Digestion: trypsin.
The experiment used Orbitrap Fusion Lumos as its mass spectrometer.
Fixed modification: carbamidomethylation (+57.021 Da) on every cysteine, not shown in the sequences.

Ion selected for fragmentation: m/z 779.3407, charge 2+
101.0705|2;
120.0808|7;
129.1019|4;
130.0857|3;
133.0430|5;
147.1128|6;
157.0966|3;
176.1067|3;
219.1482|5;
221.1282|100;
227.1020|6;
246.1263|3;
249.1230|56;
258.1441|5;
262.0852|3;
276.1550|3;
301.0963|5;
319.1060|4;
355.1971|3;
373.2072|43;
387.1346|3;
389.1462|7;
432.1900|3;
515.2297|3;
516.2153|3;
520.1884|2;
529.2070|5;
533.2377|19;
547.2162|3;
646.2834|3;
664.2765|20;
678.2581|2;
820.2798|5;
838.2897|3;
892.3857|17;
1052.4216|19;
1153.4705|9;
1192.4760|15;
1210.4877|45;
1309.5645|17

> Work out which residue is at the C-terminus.
Residue: lysine (K).

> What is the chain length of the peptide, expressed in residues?
Number of residues: 13.

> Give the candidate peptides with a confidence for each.
TFVGTCLDMCPEK (confidence 99%)

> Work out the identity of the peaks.
120.0808 [immonium F], 129.1019 [y1-H2O], 130.0857 [y1-NH3], 133.0430 [immonium C(cam)], 147.1128 [y1], 157.0966 [internal-VG], 221.1282 [a2], 227.1020 [internal-PE], 249.1230 [b2], 258.1441 [y2-H2O], 262.0852 [internal-TC], 276.1550 [y2], 301.0963 [internal-GTC-H2O], 319.1060 [internal-GTC], 355.1971 [y3-H2O], 373.2072 [y3], 387.1346 [internal-CPE], 389.1462 [internal-CLD], 432.1900 [internal-GTCL], 515.2297 [y4-H2O], 516.2153 [y4-NH3], 520.1884 [internal-CLDM], 533.2377 [y4], 664.2765 [y5], 892.3857 [y7], 1052.4216 [y8], 1153.4705 [y9], 1192.4760 [y10-H2O], 1210.4877 [y10], 1309.5645 [y11]

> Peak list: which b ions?
b2.

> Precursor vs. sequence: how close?
The expected m/z is 779.3409, making the error -0.3 ppm.

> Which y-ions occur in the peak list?
y1, y2, y3, y4, y5, y7, y8, y9, y10 and y11.

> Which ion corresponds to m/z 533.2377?
Ion y4 is the peak at m/z 533.2377: the last 4 residues (CPEK), charge 1+.